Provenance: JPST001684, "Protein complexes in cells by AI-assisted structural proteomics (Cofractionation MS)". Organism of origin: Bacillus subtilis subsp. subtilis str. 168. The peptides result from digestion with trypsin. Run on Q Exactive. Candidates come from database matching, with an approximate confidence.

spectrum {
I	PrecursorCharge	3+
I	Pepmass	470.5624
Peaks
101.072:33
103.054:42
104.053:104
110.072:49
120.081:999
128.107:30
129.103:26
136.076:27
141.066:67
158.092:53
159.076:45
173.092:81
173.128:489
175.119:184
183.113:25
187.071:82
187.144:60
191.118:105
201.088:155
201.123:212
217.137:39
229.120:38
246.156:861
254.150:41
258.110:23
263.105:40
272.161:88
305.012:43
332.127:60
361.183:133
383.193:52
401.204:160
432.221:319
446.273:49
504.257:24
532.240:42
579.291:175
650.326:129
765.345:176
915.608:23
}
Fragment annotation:
| m/z | ion |
|---|---|
| 175.119 | y1 |
| 246.156 | y2 |
| 361.183 | y3 |
| 432.221 | y4 |
| 579.291 | y5 |
| 650.326 | y6 |
| 765.345 | y7 |
| 201.123 | b2 |
| 272.161 | b3 |
| 401.204 | b4 |
| 532.240 | b5 |
| 158.092 | y1-17 |
| 183.113 | b2-18 |
| 254.150 | b3-18 |
| 383.193 | b4-18 |
| 173.128 | a2 |
| 159.076 | internal DA-28 |
| 173.092 | internal AE-28 |
| 187.071 | internal DA |
| 201.088 | internal AE |
| 229.120 | internal ID |
| 258.110 | internal ADA |
| 332.127 | internal AEM |
| 104.053 | M immonium |
| 120.081 | F immonium |
Proposed peptides: {"TVAEMIDAFADAR": 0.99}
Theoretical neutral mass: 1408.6657 Da
Error: -0.2 ppm
Share of listed intensity explained: 88%
Cleavages seen: 11 of 12
Order taken from the database: T1-V2